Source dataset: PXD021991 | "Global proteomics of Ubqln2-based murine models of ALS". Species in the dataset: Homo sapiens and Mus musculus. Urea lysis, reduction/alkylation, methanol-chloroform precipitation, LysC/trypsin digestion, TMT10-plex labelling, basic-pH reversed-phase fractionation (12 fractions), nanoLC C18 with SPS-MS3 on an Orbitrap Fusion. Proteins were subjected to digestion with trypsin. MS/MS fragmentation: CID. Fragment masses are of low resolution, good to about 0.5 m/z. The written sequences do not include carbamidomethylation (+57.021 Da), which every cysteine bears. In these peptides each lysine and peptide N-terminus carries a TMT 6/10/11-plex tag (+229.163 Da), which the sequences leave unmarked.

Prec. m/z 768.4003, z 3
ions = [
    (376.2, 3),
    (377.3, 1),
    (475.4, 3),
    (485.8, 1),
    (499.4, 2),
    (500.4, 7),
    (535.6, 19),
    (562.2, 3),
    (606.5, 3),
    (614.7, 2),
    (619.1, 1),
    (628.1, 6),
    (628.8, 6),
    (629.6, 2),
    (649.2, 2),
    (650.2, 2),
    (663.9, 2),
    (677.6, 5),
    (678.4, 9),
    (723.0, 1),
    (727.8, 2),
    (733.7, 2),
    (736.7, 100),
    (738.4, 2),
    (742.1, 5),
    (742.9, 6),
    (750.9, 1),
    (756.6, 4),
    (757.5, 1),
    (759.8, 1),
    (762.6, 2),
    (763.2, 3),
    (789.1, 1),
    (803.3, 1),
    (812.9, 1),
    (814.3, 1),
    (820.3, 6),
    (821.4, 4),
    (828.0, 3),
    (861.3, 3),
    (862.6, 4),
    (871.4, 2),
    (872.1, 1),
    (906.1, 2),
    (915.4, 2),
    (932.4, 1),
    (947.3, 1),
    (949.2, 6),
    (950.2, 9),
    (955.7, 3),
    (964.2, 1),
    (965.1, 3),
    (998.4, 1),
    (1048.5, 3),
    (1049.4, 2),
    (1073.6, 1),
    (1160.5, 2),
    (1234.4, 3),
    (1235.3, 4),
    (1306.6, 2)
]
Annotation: {"376.2": "y1 +K", "562.2": "y3 +SV", "649.2": "y4 +S", "763.2": "y5 +N", "820.3": "y6 +G", "949.2": "y7 +E", "1048.5": "y8 +V", "1234.4": "y9 +W", "861.3": "b6", "535.6": "b8++ +HA", "628.1": "b9++ +W", "742.1": "b11++ +VE", "871.4": "b14++ +GNS", "821.4": "y6 M+1", "1049.4": "y8 M+1"}
First choice: SGEVMQHAWVEGNSSVK 99%
Formula: C94[13C]8H161N25[15N]2O31S | Precursor mass error: +0.4 ppm | Matched intensity: 24% | Bond coverage: 9 of 16 | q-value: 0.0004 | Precursor neutral mass: 2302.179 Da | Order not fixed by the main ion series: S1-Q6, H7-A8, S15-V16